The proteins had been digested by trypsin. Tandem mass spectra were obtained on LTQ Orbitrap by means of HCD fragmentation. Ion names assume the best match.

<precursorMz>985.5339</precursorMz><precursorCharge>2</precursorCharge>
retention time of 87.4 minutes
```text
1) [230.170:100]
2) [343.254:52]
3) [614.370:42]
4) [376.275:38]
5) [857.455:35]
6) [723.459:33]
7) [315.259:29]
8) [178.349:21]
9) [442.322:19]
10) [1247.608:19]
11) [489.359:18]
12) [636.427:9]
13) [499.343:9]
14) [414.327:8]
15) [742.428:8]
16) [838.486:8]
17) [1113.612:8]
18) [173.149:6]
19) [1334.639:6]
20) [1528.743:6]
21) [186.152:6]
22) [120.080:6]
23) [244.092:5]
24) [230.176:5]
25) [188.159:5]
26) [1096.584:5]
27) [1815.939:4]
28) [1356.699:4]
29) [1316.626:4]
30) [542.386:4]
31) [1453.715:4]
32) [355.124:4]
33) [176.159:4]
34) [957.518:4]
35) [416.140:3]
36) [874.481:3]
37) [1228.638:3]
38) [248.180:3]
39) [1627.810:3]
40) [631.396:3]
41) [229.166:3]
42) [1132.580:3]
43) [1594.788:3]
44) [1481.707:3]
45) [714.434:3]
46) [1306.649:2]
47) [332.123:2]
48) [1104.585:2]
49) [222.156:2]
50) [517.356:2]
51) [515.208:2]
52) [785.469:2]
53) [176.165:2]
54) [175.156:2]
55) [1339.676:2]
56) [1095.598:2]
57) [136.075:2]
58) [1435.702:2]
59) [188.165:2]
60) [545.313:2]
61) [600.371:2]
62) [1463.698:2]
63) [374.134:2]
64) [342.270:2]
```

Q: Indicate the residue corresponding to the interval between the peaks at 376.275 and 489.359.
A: The residue mass of leucine or isoleucine (L/I) is 113.084, which matches the gap of 113.084.

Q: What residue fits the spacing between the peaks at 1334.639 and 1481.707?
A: For a gap of 147.068, the match is phenylalanine (F), with residue mass 147.068.

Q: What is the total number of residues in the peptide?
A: 13 amino acid residues.

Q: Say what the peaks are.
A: 376.275 (y1), 489.359 (y2), 636.427 (y3), 723.459 (y4), 838.486 (y5), 1113.612 (y7), 1228.638 (y8), 1356.699 (y9), 1528.743 (y11), 1627.810 (y12), 343.254 (b1), 442.322 (b2), 499.343 (b3), 614.370 (b4), 742.428 (b5), 857.455 (b6), 1132.580 (b8), 1247.608 (b9), 1334.639 (b10), 1481.707 (b11), 1594.788 (b12), 1095.598 (y7-18), 1096.584 (y7-17), 1339.676 (y9-17), 1453.715 (y10-18), 1316.626 (b10-18), 1463.698 (b11-18), 315.259 (a1), 414.327 (a2), 714.434 (a5), 1104.585 (a8), 1306.649 (a10), 244.092 (int. DQ), 416.140 (int. GDQD), 120.080 (immonium F), 230.170 (whole tag)

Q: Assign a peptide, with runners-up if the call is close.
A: [TMT6plex]-LVGDQDQFDSFLK[TMT6plex] [near certain, 99%]

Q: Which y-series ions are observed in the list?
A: y1, y2, y3, y4, y5, y7, y8, y9, y11 and y12.

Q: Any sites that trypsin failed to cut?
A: The peptide contains none.

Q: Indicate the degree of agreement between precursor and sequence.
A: m/z (calc) = 985.5354; error = -1.5 ppm.